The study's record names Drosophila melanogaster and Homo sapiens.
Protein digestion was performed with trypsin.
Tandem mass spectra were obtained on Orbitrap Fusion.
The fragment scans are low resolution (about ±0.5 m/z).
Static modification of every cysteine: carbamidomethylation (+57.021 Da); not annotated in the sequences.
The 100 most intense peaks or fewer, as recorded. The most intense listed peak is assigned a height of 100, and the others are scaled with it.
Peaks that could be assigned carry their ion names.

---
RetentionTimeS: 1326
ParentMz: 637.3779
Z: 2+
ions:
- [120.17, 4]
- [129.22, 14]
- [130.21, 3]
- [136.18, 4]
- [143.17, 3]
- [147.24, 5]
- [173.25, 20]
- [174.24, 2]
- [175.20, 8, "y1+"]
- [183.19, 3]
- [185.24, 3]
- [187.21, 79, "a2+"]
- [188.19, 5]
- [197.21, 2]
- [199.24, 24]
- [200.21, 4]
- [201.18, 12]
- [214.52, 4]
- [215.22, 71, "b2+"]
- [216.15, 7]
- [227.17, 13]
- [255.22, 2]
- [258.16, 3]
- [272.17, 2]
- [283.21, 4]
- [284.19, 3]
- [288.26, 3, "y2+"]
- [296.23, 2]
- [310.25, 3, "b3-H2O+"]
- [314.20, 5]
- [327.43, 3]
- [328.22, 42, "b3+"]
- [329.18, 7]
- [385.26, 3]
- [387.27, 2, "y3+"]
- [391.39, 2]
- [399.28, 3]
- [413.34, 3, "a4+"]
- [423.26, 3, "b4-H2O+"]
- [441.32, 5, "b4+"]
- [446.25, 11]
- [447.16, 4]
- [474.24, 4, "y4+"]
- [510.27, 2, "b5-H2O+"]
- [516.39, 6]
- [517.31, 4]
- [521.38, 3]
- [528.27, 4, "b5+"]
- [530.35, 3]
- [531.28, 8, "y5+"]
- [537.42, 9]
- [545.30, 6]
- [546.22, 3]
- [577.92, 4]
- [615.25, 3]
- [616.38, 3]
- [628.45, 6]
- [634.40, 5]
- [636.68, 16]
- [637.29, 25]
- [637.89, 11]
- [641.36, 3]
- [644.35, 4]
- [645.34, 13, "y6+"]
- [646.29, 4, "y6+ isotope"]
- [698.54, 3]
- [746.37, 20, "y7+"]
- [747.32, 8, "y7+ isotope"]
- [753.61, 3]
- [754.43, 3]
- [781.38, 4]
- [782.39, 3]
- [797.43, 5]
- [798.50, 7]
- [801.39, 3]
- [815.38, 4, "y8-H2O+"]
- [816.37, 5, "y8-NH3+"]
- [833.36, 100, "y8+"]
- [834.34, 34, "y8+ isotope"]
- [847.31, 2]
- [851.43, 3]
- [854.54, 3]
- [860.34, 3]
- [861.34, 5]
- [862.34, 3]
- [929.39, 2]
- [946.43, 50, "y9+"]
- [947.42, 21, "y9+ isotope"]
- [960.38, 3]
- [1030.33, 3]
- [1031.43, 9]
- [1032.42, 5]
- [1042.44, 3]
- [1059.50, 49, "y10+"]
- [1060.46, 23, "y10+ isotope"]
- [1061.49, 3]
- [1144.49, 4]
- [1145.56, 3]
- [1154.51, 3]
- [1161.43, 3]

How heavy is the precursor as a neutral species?
The calculation (m/z − 1.00728) × 2 returns 1272.741 Da.

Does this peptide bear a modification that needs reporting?
Modifications to report: none.

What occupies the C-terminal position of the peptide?
R = arginine.

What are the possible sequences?
TILISTNGSVIR
Probability: 99%

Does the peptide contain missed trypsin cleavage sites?
No missed sites.

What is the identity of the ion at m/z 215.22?
m/z 215.22 is assigned as b2+, that is, the first 2 residues (TI), charge 1+.